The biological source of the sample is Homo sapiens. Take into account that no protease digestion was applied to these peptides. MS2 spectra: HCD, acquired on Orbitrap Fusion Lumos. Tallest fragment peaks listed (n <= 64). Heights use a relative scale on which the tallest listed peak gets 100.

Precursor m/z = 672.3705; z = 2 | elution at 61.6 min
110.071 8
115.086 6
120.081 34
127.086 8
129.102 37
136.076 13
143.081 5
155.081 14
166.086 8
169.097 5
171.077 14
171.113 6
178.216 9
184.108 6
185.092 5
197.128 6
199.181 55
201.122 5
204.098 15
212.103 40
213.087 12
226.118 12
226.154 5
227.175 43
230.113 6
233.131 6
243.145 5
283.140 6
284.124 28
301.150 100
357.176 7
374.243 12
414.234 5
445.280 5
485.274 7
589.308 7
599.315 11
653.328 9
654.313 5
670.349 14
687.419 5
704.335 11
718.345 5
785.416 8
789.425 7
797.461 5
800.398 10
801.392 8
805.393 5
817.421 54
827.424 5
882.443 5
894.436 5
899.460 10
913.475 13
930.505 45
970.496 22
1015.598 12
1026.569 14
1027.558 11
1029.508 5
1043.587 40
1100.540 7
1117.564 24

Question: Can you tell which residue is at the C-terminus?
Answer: Alanine [A].

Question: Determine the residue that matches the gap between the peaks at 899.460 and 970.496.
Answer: Taking the difference yields 71.036, in agreement with alanine (A), residue mass 71.037.

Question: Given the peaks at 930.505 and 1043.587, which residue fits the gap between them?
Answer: Delta = 113.082; match: leucine or isoleucine (L/I) (residue mass 113.084).

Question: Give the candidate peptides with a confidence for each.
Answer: LLFANKQDLPNA (0.99)

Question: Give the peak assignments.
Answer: 204.098 y2+, 301.150 y3+, 414.234 y4+, 785.416 y7+, 899.460 y8+, 970.496 y9+, 1117.564 y10+, 227.175 b2+, 374.243 b3+, 445.280 b4+, 687.419 b6+, 930.505 b8+, 1043.587 b9+, 283.140 y3-H2O+, 284.124 y3-NH3+, 1100.540 y10-NH3+, 797.461 b7-H2O+, 913.475 b8-NH3+, 1026.569 b9-NH3+, 199.181 a2+, 1015.598 a9+, 184.108 int PN-CO, 212.103 int PN, 243.145 int NK, 357.176 int QDL, 485.274 int KQDL, 120.081 F immonium